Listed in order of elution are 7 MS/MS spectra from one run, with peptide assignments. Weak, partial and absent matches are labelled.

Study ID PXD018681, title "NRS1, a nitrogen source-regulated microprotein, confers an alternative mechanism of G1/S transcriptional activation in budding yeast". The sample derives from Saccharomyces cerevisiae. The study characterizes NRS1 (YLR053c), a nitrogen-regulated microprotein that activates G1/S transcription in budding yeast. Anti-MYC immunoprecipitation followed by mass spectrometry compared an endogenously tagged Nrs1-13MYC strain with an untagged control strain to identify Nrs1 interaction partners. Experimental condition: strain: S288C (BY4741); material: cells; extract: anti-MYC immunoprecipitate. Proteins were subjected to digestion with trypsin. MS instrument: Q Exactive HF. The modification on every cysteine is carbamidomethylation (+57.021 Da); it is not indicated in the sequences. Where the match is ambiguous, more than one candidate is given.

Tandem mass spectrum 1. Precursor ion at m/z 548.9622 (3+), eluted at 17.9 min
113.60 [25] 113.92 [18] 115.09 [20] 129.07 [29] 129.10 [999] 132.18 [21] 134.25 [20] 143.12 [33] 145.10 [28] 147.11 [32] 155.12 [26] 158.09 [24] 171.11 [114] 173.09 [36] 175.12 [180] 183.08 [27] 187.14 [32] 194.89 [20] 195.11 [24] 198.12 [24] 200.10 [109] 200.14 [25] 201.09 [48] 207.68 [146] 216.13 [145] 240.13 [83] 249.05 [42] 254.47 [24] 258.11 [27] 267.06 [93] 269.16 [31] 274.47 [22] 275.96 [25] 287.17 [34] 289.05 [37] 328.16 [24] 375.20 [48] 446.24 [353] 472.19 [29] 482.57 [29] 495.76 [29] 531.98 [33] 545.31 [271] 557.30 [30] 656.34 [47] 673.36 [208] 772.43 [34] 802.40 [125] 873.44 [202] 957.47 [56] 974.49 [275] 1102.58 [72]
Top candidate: SKAQQKTAEQVAAER [99%]
What each peak is: 446.24 = y4 | 974.49 = y9 | 545.31 = y5 | 673.36 = y6 | 873.44 = y8 | 175.12 = y1 | 216.13 = b2 | 802.40 = y7 | 171.11 = int. VA | 200.10 = int. AQ | 1102.58 = y10 | 957.47 = y9-NH3 | 375.20 = y3 | 201.09 = int. AE | 656.34 = y6-NH3 | 173.09 = int. TA | 287.17 = b3 | 772.43 = b7 | 143.12 = int. VA-CO | 269.16 = b3-H2O | 145.10 = int. TA-CO | 183.08 = int. AE-H2O | 258.11 = int. EQ | 200.14 = int. KA | 158.09 = y1-NH3 | 328.16 = int. AQQ | 198.12 = b2-H2O

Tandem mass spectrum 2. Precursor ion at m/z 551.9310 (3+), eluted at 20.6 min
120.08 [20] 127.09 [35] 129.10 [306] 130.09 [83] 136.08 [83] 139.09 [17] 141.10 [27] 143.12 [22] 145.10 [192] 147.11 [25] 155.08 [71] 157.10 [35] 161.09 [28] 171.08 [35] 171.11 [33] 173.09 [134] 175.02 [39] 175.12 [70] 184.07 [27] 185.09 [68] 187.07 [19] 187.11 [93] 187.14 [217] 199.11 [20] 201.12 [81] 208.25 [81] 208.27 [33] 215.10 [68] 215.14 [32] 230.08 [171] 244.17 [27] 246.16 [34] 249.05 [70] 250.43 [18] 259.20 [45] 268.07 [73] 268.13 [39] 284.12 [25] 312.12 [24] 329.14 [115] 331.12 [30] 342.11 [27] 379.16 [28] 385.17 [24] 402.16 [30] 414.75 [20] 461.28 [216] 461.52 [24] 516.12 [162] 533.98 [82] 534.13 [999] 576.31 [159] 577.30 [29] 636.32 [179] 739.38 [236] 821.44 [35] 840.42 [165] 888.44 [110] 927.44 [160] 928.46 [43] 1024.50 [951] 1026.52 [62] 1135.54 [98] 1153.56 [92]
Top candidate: ATNDVEPSTYDSKAR [99%]
What each peak is: 1024.50 = y9 | 739.38 = y6 | 461.28 = y4 | 145.10 = a2 | 230.08 = int. ND | 840.42 = y7 | 927.44 = y8 | 576.31 = y5 | 173.09 = b2 | 329.14 = int. NDV | 1135.54 = y10-H2O | 187.11 = int. DV-CO | 1153.56 = y10 | 136.08 = imm Y | 155.08 = b2-H2O | 175.12 = y1 | 185.09 = int. PS | 215.10 = int. DV | 157.10 = int. PS-CO | 246.16 = y2 | 402.16 = b4 | 331.12 = int. TND

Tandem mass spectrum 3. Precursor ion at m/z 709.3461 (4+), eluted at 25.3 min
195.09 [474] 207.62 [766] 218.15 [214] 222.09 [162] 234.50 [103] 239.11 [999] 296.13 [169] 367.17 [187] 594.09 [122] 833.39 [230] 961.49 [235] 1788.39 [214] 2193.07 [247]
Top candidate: THGAPTDEVRHVGDMGNVKTDENGVAK [60%]
What each peak is: 239.11 = b2 | 195.09 = int. HG | 961.49 = y9 | 833.39 = y8 | 218.15 = y2 | 367.17 = b4 | 296.13 = b3

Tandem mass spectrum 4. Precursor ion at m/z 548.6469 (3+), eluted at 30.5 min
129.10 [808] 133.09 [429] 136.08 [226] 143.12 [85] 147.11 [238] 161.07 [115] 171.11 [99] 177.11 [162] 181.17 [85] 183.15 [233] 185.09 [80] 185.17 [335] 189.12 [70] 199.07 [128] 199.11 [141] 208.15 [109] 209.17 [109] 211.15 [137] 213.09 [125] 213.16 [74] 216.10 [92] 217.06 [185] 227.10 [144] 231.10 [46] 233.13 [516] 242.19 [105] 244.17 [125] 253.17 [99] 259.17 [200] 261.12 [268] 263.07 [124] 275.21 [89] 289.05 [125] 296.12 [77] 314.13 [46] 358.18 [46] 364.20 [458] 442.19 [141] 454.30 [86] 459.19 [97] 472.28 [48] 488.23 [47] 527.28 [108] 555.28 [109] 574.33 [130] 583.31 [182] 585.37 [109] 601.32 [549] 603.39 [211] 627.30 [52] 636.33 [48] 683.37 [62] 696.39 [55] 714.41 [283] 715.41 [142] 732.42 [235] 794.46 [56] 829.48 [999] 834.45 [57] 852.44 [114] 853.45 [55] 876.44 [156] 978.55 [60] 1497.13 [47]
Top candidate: [+42.0106]-STEKILTPESQLKK [99%]
What each peak is: 829.48 = y7 | 129.10 = y1-H2O | 601.32 = b5 | 147.11 = y1 | 732.42 = y6 | 583.31 = b5-H2O | 715.41 = y6-NH3 | 442.19 = int. PESQ | 213.09 = b2-H2O | 555.28 = int. PESQL | 585.37 = y5-H2O | 275.21 = y2 | 296.12 = int. PES-H2O | 696.39 = b6-H2O | 472.28 = int. TEKI | 488.23 = b4 | 314.13 = int. PES | 231.10 = b2

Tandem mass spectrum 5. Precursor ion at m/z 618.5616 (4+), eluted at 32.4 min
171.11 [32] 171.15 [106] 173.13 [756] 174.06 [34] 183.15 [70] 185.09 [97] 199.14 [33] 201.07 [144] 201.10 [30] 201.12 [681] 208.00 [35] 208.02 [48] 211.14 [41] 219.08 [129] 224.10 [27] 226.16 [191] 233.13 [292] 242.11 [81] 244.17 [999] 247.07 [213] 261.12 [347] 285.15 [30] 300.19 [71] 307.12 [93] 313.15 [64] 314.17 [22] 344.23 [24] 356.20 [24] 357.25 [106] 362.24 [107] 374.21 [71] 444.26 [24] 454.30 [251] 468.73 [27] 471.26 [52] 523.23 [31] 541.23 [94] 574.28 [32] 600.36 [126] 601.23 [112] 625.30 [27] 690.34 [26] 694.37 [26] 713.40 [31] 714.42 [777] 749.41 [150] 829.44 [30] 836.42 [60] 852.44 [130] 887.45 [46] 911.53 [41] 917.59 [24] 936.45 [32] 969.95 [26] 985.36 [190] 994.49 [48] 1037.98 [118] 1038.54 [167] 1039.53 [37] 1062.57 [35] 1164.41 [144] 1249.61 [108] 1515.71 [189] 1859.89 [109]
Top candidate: SIVPSGASTGVHEALEMRDGDKSK [90%]
What each peak is: 173.13 = a2 | 201.12 = b2 | 1515.71 = y13 | 1037.98 = y20^2+ | 1859.89 = y17 | 1249.61 = y11 | 362.24 = y3 | 242.11 = int. PSG | 300.19 = b3 | 313.15 = int. PSGA | 836.42 = y15^2+ | 994.49 = y19^2+ | 936.45 = y8 | 468.73 = y8^2+ | 224.10 = int. PSG-H2O | 344.23 = y3-H2O | 314.17 = int. EAL

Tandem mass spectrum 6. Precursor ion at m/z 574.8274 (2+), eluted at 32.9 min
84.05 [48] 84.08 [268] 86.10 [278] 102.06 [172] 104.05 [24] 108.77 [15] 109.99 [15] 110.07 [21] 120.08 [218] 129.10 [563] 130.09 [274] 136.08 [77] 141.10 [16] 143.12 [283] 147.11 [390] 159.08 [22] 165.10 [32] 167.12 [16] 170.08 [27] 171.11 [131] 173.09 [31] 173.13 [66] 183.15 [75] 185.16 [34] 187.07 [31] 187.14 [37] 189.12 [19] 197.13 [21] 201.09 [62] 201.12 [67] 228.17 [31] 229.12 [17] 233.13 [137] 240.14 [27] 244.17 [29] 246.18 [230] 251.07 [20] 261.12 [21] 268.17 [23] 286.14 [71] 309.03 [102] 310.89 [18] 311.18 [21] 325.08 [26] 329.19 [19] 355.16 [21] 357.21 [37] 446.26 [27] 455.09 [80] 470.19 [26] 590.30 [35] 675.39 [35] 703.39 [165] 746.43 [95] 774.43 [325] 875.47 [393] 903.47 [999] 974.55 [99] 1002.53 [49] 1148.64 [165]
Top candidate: AGRGFTLAEVK [99%]
What each peak is: 903.47 = b9 | 129.10 = y1-H2O | 875.47 = a9 | 147.11 = y1 | 774.43 = b8 | 86.10 = imm L/I | 130.09 = y1-NH3 | 84.08 = imm K-NH3 | 246.18 = y2 | 120.08 = imm F | 102.06 = imm E | 1148.64 = precursor | 703.39 = b7 | 746.43 = a8 | 201.12 = int. EV-CO | 201.09 = int. AE | 1002.53 = b10 | 84.05 = imm E-H2O | 357.21 = y3-H2O | 590.30 = b6 | 675.39 = a7 | 228.17 = y2-H2O | 173.09 = int. AE-CO | 446.26 = y4 | 229.12 = int. EV

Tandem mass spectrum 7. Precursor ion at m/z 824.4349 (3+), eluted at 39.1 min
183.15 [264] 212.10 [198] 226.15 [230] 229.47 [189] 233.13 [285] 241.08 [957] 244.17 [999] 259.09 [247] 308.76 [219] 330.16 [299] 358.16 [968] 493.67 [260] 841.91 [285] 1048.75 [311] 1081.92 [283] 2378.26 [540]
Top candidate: [+42.0106]-SEVIEGNVKIDRISPGDGATFPK [60%]
What each peak is: 244.17 = y2 | 358.16 = b3 | 241.08 = b2-H2O | 330.16 = a3 | 259.09 = b2 | 226.15 = y2-H2O